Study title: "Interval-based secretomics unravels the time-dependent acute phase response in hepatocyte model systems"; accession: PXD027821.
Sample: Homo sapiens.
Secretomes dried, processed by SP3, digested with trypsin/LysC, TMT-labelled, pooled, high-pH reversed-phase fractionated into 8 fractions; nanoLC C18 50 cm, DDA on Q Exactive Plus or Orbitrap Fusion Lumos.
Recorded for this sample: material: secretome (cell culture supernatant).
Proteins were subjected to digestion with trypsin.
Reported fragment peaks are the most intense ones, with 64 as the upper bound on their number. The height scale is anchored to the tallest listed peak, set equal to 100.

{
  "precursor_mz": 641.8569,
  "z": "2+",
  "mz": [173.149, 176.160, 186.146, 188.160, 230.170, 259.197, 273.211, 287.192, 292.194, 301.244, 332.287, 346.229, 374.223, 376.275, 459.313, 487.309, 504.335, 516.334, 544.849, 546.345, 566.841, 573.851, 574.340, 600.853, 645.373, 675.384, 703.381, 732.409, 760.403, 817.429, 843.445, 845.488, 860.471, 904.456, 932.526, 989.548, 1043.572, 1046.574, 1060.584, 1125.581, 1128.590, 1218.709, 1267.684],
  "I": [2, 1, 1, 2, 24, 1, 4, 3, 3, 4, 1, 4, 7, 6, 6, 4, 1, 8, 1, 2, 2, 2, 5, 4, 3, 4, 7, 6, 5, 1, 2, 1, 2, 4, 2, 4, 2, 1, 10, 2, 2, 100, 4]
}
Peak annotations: 230.170 cleaved tag; 259.197 a1; 287.192 b1; 346.229 a2; 374.223 b2; 376.275 y1; 459.313 a3; 487.309 b3; 516.334 y3-64; 546.345 a4; 574.340 b4; 645.373 y4-64; 675.384 a5; 703.381 b5; 732.409 a6; 760.403 b6; 843.445 b7-64; 845.488 y6-64; 932.526 y7-64
Possible peptides:
* [TMT6plex]-GSLSEGM[Oxidation]K[TMT6plex] - very strong, 99%
Mods: a TMT 6/10/11-plex tag on the N-terminus, oxidation on M7 and a TMT 6/10/11-plex tag on K8 | Molecular formula: C48[13C]8H97N11[15N]2O18S | Backbone bonds with an ion: 7 of 7 | Protein: Serine/threonine-protein kinase PRP4 homolog (PRP4K, Q13523) | Organism: Homo sapiens | Precursor neutral mass: 1281.699 Da